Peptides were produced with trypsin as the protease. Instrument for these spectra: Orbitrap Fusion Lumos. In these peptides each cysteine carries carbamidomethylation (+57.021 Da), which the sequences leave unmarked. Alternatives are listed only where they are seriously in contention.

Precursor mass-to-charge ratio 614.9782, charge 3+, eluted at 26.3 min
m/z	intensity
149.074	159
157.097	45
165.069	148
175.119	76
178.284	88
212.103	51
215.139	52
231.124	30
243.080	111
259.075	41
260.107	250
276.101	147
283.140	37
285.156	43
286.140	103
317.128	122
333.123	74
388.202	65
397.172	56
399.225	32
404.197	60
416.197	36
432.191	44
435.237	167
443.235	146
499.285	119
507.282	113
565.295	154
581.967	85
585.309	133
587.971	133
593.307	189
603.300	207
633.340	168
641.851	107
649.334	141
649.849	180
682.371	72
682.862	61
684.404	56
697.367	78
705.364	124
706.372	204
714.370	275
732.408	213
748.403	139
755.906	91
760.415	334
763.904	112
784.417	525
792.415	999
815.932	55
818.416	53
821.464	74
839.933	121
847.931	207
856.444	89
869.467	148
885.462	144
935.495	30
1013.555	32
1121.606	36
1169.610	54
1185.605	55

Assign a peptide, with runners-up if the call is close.
MQGVEIGDKHVEVM(ox)VR 98%

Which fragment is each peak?
- 175.119: y1 +R
- 649.334: y5
- 748.403: y6 +V
- 885.462: y7 +H
- 443.235: y7(2+)
- 1013.555: y8 +K
- 507.282: y8(2+)
- 1185.605: y10 +GD
- 593.307: y10(2+)
- 649.849: y11(2+) +I
- 714.370: y12(2+) +E
- 763.904: y13(2+) +V
- 792.415: y14(2+) +G
- 856.444: y15(2+) +Q
- 260.107: b2 +MQ
- 317.128: b3 +G
- 416.197: b4 +V
- 404.197: y3-17
- 684.404: y6-64
- 821.464: y7-64
- 1121.606: y10-64
- 682.371: y12-64(2+)
- 705.364: y12-18(2+)
- 760.415: y14-64(2+)
- 847.931: y15-17(2+)
- 243.080: b2-17
- 388.202: a4
- 157.097: internal GV
- 285.156: internal QGV
- 286.140: internal GVE
- 399.225: internal GVEI

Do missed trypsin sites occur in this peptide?
Missed sites: 1, after K9.